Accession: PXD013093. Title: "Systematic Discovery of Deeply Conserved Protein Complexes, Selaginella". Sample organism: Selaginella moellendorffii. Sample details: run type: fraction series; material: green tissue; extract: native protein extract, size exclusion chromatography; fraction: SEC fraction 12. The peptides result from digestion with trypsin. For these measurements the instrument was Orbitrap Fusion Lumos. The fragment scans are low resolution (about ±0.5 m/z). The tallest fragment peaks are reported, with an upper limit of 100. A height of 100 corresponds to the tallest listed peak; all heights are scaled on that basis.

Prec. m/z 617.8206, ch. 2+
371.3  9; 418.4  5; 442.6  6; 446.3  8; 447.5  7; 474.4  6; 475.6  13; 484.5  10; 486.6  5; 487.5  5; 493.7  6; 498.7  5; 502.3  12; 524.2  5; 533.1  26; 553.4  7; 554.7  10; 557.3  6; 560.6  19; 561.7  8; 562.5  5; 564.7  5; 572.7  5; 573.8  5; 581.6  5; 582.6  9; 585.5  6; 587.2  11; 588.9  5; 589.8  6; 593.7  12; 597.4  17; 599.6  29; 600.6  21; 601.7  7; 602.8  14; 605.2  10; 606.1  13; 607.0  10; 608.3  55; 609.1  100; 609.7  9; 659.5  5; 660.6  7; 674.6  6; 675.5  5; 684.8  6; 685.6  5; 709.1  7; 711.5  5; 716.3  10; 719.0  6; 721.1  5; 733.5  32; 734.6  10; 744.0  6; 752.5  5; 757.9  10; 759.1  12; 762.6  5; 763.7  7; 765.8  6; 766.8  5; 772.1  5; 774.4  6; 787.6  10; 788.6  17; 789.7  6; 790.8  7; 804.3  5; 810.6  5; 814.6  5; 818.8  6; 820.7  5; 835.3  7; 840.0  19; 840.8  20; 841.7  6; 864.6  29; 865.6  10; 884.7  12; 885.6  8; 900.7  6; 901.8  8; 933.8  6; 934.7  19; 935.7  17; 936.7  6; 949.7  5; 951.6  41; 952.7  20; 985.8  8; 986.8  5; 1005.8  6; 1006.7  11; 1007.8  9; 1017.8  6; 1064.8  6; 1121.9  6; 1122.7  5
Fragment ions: 418.4: y4; 733.5: y7; 864.6: y8; 951.6: y9; 1064.8: y10; 371.3: b4; 502.3: b5; 484.5: b5-H2O; 597.4: b6-H2O; 474.4: a5; 533.1: y10(2+) or y5; 609.1: precursor-H2O(2+); 734.6: y7+i; 865.6: y8+i; 952.7: y9+i
Candidate sequences:
  IGLSMISDAEAK, 99%
Molecular formula: C52H91N13O19S; Calculated mass: 1233.6275 Da; Mass error: -0.7 ppm; Intensity explained: 31%; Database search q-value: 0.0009; Stretches of unproven order: I1-G2, I6-D8, A9-K12